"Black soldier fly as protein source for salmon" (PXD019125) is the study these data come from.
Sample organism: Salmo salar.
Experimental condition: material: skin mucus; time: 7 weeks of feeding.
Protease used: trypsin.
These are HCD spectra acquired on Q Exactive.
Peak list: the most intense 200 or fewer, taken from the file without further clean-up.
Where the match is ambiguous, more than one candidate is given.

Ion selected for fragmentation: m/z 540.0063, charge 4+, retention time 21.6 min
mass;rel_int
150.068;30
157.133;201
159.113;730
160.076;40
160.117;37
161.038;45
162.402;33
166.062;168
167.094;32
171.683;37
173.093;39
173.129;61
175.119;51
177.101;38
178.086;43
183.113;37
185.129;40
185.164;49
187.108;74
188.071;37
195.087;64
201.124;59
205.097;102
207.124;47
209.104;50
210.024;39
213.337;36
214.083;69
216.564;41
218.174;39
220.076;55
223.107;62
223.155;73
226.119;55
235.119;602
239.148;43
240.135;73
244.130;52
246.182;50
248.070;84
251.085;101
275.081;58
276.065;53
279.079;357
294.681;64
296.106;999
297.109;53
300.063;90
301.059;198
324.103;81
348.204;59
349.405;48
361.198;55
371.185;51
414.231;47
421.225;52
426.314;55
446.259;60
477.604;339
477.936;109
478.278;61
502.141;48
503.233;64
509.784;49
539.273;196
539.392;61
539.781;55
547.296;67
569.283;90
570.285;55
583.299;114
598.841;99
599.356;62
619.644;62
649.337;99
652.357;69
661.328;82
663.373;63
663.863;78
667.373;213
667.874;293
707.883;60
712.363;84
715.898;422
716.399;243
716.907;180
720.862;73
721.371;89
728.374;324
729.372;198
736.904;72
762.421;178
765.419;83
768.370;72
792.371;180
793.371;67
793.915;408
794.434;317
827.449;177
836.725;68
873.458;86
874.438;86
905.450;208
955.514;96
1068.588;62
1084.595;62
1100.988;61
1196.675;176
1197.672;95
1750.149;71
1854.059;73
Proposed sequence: C(+57.02)YSC(+57.02)GGFGHIQKLC(+57.02)DKVK (prob. 99%)
Mods: carbamidomethylation on C1, carbamidomethylation on C4 and carbamidomethylation on C14 | Chemical formula: C92H145N27O27S3 | Explained intensity: 13% | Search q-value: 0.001 | Observed mass: 2155.996 Da | Order not fixed by the main ion series: C1-Y2, S3-G5, G8-K12, C14-K16, V17-K18
Annotated peaks: 246.18 = y2 | 649.34 = y5 | 762.42 = y6 | 663.37 = y11²⁺ | 736.90 = y12²⁺ | 765.42 = y13²⁺ | 324.10 = b2 | 296.11 = a2 | 297.11 = a2 M+1